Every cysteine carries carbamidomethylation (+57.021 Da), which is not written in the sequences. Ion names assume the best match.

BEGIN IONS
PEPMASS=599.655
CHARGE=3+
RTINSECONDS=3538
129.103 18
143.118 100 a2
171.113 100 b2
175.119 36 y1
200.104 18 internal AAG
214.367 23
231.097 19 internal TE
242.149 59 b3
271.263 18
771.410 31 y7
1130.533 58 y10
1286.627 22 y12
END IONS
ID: VAAGLVGVTEETTTGVHR
Estimated probability: 90%
Close rivals: none in contention
Calculated monoisotopic mass: 1795.9428 Da; Cleavages seen: 6 of 17; Residues the ladder does not order: V1-A2, G4-V6, G7-V8, T9-E11, T12-H17

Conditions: Sample: Microbacterium sp. LEw-1055. Conditions of this sample: strain: Viu22. Protein cleavage by trypsin. The data come from Q Exactive HF.